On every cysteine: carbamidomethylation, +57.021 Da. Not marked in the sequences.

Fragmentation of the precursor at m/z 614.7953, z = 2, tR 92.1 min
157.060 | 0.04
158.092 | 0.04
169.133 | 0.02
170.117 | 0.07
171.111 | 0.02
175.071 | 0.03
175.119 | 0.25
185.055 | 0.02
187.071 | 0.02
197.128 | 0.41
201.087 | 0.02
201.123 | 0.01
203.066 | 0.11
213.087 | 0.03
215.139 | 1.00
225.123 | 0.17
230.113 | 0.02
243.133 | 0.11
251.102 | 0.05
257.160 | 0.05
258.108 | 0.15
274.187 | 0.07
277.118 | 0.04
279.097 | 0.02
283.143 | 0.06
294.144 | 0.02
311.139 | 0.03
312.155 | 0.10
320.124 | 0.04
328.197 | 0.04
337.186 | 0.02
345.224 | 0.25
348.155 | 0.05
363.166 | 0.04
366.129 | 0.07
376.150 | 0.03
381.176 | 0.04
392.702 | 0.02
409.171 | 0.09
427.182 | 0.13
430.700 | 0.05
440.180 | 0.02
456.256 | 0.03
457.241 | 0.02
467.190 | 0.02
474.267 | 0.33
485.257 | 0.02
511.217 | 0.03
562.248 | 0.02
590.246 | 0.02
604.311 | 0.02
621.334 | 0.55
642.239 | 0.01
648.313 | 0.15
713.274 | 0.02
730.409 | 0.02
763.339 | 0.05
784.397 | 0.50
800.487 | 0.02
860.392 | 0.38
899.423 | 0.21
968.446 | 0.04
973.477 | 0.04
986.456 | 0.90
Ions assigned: 175.119: y1; 274.187: y2; 345.224: y3; 474.267: y4; 621.334: y5; 784.397: y6; 392.702: y6^2+; 899.423: y7; 986.456: y8; 243.133: b2; 158.092: y1-NH3; 257.160: y2-NH3; 328.197: y3-NH3; 456.256: y4-H2O; 457.241: y4-NH3; 604.311: y5-NH3; 968.446: y8-H2O; 225.123: b2-H2O; 312.155: b3-H2O; 427.182: b4-H2O; 590.246: b5-H2O; 215.139: a2; 171.111: AV internal; 175.071: SD-CO internal; 185.055: SD-H2O internal; 201.087: EA internal; 201.123: IS internal; 203.066: SD internal; 251.102: DY-CO internal; 277.118: FE internal; 279.097: DY internal; 283.143: YF-CO internal; 311.139: YF internal; 348.155: FEA internal; 366.129: SDY internal; 440.180: YFE internal; 511.217: YFEA internal
Peptide candidates:
1. EISDYFEAVR	very strong
Error: -0.9 ppm; Matched intensity: 75%; From protein: Pyruvate carboxylase (pyc, Q5LU87); Residues: 801-810; Organism: Ruegeria pomeroyi; Precursor neutral mass: 1227.576 Da; Stretches of unproven order: E1-I2
Probably mixed in: GAELPDYYFR/2 at m/z 615.79, with 258.108: b3; 648.313: y4; 763.339: y5; 860.392: y6; 973.477: y7

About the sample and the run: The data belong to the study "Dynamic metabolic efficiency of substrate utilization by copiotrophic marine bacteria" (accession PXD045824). Organisms in this study: Alteromonas macleodii and Ruegeria pomeroyi DSS-3. Recorded for this sample: strain: DSS-3; material: cells; medium: acetate. Proteins were subjected to digestion with trypsin. Spectrometer: Orbitrap Fusion.